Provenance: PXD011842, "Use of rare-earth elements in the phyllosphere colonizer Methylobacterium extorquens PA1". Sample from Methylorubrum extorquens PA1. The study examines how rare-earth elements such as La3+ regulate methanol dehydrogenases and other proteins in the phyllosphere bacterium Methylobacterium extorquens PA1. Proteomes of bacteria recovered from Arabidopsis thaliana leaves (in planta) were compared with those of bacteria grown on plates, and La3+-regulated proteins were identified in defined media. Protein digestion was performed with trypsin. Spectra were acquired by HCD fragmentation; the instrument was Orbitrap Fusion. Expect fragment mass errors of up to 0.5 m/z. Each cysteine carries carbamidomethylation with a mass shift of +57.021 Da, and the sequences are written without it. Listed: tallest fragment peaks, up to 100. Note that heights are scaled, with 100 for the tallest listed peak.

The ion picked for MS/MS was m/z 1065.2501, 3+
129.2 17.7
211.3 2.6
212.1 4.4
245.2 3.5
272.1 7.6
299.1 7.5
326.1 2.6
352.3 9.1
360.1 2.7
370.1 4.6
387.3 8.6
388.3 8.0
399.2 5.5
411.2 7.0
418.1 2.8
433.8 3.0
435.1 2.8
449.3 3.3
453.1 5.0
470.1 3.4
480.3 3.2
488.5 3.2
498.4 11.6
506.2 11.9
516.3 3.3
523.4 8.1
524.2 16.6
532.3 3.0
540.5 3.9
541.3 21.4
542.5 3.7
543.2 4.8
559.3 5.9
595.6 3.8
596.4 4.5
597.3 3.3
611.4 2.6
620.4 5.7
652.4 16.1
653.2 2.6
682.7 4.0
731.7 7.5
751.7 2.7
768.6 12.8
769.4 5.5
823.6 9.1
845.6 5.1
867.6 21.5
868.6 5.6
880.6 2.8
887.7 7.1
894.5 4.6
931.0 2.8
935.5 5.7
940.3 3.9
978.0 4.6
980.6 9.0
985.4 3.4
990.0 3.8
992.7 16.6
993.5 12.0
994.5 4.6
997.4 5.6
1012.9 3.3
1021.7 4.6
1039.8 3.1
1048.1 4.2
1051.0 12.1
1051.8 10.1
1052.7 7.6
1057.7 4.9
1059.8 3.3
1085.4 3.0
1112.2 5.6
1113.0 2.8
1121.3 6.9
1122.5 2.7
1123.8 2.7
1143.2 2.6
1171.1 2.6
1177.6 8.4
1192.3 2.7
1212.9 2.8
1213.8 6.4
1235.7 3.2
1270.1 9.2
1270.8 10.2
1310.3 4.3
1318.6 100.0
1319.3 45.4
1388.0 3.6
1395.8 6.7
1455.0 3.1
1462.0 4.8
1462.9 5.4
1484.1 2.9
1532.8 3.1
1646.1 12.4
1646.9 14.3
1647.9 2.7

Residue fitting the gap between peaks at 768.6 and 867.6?
The two peaks differ by 99.0; this matches valine (V), residue mass 99.1.

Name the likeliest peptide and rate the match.
1) AASGTK[Carbamyl]PNALQQPLKPSPELAAIVGDNPLPR, fairly high

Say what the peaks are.
y7 at 768.6, y7+i at 769.4, y16^2 or b16^2 at 823.6, y8 at 867.6, y8+i at 868.6, y17^2 at 887.7, y19^2 at 992.7, y22^2 at 1177.6, y23^2 at 1212.9, b24^2 at 1213.8, y24^2 at 1270.1, y25^2 at 1318.6, y16 or b16 at 1646.1

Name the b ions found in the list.
b24.